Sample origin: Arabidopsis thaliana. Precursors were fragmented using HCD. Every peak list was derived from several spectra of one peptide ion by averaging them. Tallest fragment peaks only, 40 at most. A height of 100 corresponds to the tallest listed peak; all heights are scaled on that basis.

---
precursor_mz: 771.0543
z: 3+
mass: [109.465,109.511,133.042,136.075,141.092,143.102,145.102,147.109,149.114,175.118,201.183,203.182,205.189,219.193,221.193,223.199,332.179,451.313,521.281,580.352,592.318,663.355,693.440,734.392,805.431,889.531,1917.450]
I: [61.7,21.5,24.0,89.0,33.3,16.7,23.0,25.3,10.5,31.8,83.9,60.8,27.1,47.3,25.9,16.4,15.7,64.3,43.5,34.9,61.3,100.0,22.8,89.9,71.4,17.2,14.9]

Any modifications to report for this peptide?
Yes, it carries an iTRAQ 8-plex tag on the N-terminus, carbamidomethylation on C12 and an iTRAQ 8-plex tag on K16.

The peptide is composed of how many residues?
Length: 16 residues.

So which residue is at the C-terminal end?
K = lysine.

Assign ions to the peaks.
451.313 (y1 +K(+304.21)), 580.352 (y2 +E), 693.440 (y3 +L), 521.281 (b2 +(+304.21)-SE), 592.318 (b3 +A), 663.355 (b4 +A), 734.392 (b5 +A), 805.431 (b6 +A), 133.042 (C(cam) immonium), 136.075 (Y immonium)

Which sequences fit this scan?
(+304.21)-SEAAAAFGNDGC(+57.02)YLEK(+304.21)
Confidence in the match: 99%
Next best: -